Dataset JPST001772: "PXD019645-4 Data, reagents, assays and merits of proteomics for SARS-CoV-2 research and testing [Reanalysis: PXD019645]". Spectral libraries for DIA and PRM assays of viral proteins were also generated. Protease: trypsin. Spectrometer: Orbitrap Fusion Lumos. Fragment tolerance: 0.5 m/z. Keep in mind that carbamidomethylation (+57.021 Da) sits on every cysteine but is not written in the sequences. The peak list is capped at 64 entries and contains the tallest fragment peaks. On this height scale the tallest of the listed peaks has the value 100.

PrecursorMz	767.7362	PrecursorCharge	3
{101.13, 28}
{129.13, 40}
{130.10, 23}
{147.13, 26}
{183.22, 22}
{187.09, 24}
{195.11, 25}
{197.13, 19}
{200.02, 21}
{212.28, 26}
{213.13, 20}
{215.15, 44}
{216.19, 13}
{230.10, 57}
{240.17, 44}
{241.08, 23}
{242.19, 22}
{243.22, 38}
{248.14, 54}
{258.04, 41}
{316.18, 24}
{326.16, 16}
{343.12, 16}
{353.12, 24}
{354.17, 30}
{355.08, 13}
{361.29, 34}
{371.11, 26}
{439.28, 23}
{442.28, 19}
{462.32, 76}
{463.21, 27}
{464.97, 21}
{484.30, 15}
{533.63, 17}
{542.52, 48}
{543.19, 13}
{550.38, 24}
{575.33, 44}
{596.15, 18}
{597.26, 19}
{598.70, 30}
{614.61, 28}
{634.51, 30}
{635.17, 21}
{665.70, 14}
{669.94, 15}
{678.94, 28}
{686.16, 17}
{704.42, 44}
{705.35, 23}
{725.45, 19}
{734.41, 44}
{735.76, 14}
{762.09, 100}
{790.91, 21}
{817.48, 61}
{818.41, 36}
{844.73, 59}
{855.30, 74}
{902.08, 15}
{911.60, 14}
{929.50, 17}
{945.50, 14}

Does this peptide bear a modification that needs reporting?
No, there is none to report.

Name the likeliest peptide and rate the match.
QELQDERDSLAAQLEITLTK [0.99]

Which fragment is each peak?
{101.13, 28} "a1"
{129.13, 40} "y1-H2O"
{130.10, 23} "?"
{147.13, 26} "y1"
{183.22, 22} "?"
{187.09, 24} "?"
{195.11, 25} "?"
{197.13, 19} "?"
{200.02, 21} "?"
{212.28, 26} "?"
{213.13, 20} "?"
{215.15, 44} "?"
{216.19, 13} "?"
{230.10, 57} "a2"
{240.17, 44} "?"
{241.08, 23} "?"
{242.19, 22} "?"
{243.22, 38} "?"
{248.14, 54} "y2"
{258.04, 41} "b2"
{316.18, 24} "?"
{326.16, 16} "?"
{343.12, 16} "?"
{353.12, 24} "?"
{354.17, 30} "b3-NH3"
{355.08, 13} "?"
{361.29, 34} "y3"
{371.11, 26} "b3"
{439.28, 23} "?"
{442.28, 19} "?"
{462.32, 76} "y4"
{463.21, 27} "y4+i"
{464.97, 21} "?"
{484.30, 15} "?"
{533.63, 17} "?"
{542.52, 48} "?"
{543.19, 13} "?"
{550.38, 24} "?"
{575.33, 44} "y5"
{596.15, 18} "?"
{597.26, 19} "b5-NH3"
{598.70, 30} "?"
{614.61, 28} "?"
{634.51, 30} "b11-H2O(2+)"
{635.17, 21} "?"
{665.70, 14} "?"
{669.94, 15} "b12-H2O(2+)"
{678.94, 28} "b12(2+)"
{686.16, 17} "?"
{704.42, 44} "y6"
{705.35, 23} "y6+i"
{725.45, 19} "?"
{734.41, 44} "?"
{735.76, 14} "?"
{762.09, 100} "p-H2O(3+)"
{790.91, 21} "?"
{817.48, 61} "y7"
{818.41, 36} "y7+i"
{844.73, 59} "y15(2+)"
{855.30, 74} "?"
{902.08, 15} "y16(2+)"
{911.60, 14} "b16-H2O(2+)"
{929.50, 17} "?"
{945.50, 14} "y8"

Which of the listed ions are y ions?
y1, y2, y3, y4, y5, y6, y7, y8, y15 and y16.

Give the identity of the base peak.
The ion observed at m/z 762.09 is p-H2O(3+). It represents the whole peptide after loss of water.

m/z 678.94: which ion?
Ion b12(2+) is the peak at m/z 678.94: the first 12 residues (QELQDERDSLAA), charge 2+.

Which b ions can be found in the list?
b2, b3 and b12.